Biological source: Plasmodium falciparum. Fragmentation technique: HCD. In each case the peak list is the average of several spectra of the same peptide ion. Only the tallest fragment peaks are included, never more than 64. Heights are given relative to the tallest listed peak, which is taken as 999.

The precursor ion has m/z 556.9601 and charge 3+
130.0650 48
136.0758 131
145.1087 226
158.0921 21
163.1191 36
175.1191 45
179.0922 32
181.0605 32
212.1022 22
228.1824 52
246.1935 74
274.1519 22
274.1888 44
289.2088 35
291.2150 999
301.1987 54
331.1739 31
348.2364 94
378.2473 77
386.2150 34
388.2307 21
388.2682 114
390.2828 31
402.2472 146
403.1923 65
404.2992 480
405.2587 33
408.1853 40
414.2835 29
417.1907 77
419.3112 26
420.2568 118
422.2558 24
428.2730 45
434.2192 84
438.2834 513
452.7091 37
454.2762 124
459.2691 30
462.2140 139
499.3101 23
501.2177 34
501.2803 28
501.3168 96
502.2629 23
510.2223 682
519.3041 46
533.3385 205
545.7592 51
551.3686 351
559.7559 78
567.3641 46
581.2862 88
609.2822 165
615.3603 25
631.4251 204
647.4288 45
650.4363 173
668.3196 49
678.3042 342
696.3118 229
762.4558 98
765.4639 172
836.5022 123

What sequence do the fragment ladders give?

The precursor sits at m/z 556.9601 with charge 3+, so the neutral mass is 1667.858 Da.

From a start of water plus a proton (19.018), the y ions read from the C-terminal end:
y1 291.2150: +272.1972 = K(+144.10)
y2 438.2834: +147.0684 = F
y3 551.3686: +113.0852 = L/I
y4 650.4363: +99.0677 = V
y5 765.4639: +115.0276 = D
y6 836.5022: +71.0383 = A
MH+ exceeds the last y ion by 832.36, corresponding to residues left unassigned

b-ion series, N-terminus onward, starting at 1.007 (a proton):
b1 274.1519: +273.1446 = E with the terminal +144.10
b2 331.1739: +57.0220 = G
b3 462.2140: +131.0401 = M
b4 609.2822: +147.0682 = F
b5 696.3118: +87.0296 = S

Joining the ladders at b 696.3118 and y 836.5022: 137.06 = H

The spectrum is assigned to [iTRAQ4plex]-EGMFSHADVLFK[iTRAQ4plex], calculated mass 1667.858 Da. The masses do not tell L from I, so that choice is not read from the ladders.

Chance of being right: 99%
Fragment annotation:
| m/z | ion |
|---|---|
| 291.2150 | y1 |
| 438.2834 | y2 |
| 551.3686 | y3 |
| 650.4363 | y4 |
| 765.4639 | y5 |
| 836.5022 | y6 |
| 274.1519 | b1 |
| 331.1739 | b2 |
| 462.2140 | b3 |
| 609.2822 | b4 |
| 696.3118 | b5 |
| 417.1907 | b6^2 |
| 452.7091 | b7^2 |
| 510.2223 | b8^2 |
| 559.7559 | b9^2 |
| 274.1888 | y1-17 |
| 678.3042 | b5-18 |
| 408.1853 | b6-18^2 |
| 501.2177 | b8-18^2 |
| 434.2192 | a3 |
| 581.2862 | a4 |
| 668.3196 | a5 |
| 145.1087 | whole tag |